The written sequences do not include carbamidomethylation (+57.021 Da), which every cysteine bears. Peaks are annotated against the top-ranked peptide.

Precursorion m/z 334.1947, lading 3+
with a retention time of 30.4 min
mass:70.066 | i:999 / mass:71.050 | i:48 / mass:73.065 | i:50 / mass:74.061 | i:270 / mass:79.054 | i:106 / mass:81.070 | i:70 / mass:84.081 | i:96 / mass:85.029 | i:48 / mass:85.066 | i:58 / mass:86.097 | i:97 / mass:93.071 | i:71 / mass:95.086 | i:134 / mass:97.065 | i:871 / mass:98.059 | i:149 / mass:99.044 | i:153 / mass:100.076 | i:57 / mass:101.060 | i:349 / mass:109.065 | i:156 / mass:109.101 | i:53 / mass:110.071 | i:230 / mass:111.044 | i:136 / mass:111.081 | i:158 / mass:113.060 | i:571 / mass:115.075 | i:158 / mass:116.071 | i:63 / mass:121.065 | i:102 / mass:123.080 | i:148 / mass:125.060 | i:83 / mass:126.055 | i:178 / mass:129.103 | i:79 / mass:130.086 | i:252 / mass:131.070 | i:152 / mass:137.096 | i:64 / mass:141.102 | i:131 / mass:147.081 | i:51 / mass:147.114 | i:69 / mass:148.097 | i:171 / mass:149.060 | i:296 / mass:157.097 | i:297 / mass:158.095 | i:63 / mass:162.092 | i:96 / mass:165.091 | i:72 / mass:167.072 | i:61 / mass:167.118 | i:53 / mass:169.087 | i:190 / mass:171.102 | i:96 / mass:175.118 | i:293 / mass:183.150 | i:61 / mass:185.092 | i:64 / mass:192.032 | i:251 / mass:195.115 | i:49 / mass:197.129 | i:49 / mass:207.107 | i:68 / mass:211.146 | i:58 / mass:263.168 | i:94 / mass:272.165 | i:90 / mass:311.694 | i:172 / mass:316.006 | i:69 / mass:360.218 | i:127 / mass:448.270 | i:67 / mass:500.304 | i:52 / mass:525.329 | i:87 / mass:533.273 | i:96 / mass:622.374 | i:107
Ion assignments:
m/z 175.118: y1 +R
m/z 525.329: y4 +PPR
m/z 263.168: y4^2
m/z 622.374: y5 +P
m/z 311.694: y5^2
m/z 360.218: y6^2 +P
m/z 185.092: b2 +SP
m/z 158.095: y1-NH3
m/z 157.097: a2
m/z 448.270: PPPR internal
m/z 70.066: imm. P
Leading candidate: SPPPPPPRR [98%]
Protein: SRC kinase signaling inhibitor 1 (Srcin1, Q9QWI6)
Measured neutral mass: 999.562 Da
Stretches of unproven order: S1-P2, P6-R8

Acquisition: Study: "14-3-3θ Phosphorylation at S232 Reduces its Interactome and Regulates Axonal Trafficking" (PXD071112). Sample from Mus musculus. Sample details: material: cerebral cortex; genotype: 14-3-3θ S232A knock-in; sex: female; time: 3 months of age; extract: anti-14-3-3θ immunoprecipitation. Digestion was done with trypsin. Spectra were acquired by HCD fragmentation; the instrument was LTQ Orbitrap Velos.